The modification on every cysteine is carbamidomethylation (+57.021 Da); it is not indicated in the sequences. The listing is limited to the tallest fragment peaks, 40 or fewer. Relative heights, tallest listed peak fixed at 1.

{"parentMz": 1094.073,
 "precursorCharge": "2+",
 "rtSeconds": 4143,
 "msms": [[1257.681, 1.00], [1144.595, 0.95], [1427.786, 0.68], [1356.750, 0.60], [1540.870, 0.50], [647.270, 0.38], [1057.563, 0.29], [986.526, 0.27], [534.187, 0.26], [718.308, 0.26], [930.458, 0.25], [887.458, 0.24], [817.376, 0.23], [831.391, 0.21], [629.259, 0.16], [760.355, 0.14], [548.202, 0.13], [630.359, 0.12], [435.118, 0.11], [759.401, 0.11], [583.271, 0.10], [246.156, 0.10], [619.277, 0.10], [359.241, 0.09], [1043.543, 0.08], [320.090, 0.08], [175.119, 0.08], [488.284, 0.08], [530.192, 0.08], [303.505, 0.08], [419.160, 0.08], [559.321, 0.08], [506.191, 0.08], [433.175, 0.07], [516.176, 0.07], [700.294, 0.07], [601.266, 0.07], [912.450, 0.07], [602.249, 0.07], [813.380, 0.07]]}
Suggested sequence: IDGM[Oxidation]DVLAVISAVQEAAEIAR - confident
Theoretical neutral mass: 2186.1253 Da | Cleavages seen: 17 of 20
Fragment annotation:
175.12	y1
246.16	y2
320.09	internal-DGM[Oxidation]
359.24	y3
419.16	internal-GM[Oxidation]DV
433.18	b4
435.12	internal-DGM[Oxidation]D
488.28	y4
530.19	b5-H2O
548.20	b5
559.32	y5
583.27	b6-CH4SO
619.28	a6
629.26	b6-H2O
630.36	y6
647.27	b6
759.40	y7
760.36	b7
813.38	b8-H2O
831.39	b8
887.46	y8
912.45	b9-H2O
930.46	b9
986.53	y9
1043.54	b10
1057.56	y10
1144.60	y11
1257.68	y12
1356.75	y13
1427.79	y14
1540.87	y15

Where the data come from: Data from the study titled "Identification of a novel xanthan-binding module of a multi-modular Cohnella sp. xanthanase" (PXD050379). Taxonomy: Cohnella sp. Protein cleavage by trypsin. MS instrument: Q Exactive HF | fragmentation: HCD.